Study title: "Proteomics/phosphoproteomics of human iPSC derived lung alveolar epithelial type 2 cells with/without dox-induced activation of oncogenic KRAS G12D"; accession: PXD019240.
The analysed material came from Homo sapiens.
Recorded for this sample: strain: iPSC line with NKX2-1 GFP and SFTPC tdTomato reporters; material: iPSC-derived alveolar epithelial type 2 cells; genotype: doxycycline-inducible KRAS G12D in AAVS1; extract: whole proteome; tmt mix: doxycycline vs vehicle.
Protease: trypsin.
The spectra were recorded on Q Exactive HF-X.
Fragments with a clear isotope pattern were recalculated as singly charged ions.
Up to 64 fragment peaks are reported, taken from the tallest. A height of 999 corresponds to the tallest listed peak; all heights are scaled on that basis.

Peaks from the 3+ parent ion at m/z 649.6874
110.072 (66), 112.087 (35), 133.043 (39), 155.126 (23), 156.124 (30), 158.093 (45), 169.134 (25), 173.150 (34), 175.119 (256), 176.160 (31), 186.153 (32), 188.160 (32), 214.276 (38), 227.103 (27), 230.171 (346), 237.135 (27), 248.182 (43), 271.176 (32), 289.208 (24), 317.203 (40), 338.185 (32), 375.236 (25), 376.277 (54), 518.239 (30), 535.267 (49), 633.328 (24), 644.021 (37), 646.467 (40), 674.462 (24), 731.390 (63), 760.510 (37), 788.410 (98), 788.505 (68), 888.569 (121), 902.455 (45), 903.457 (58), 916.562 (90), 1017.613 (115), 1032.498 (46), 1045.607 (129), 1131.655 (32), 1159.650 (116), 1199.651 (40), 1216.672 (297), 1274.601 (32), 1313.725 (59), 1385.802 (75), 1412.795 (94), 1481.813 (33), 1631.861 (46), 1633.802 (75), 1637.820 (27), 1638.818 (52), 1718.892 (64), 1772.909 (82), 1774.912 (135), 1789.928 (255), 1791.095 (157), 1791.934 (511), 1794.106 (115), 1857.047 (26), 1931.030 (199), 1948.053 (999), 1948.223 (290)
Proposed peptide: [+229.1629]-SK[+229.1629]NQENGPVC[+57.0215]SLR (firm, 99%)
Formula: C75[13C]8H141N23[15N]2O26S; Error: -0.3 ppm; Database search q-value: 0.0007; Source protein: Ubiquitin carboxyl-terminal hydrolase 3 (USP3, Q9Y6I4); Stretches of unproven order: S11-L12
Peak identities: 175.119 [y1], 375.236 [y3], 535.267 [y4], 731.390 [y6], 788.410 [y7], 902.455 [y8], 317.203 [b1], 674.462 [b2], 788.505 [b3], 916.562 [b4], 1045.607 [b5], 1159.650 [b6], 1216.672 [b7], 1313.725 [b8], 1412.795 [b9], 158.093 [y1-NH3], 271.176 [y2-NH3], 518.239 [y4-NH3], 1199.651 [b7-NH3], 289.208 [a1], 646.467 [a2], 760.510 [a3], 888.569 [a4], 1017.613 [a5], 1131.655 [a6], 112.087 [imm R-NH3], 133.043 [imm C(cam)], 230.171 [tag ion]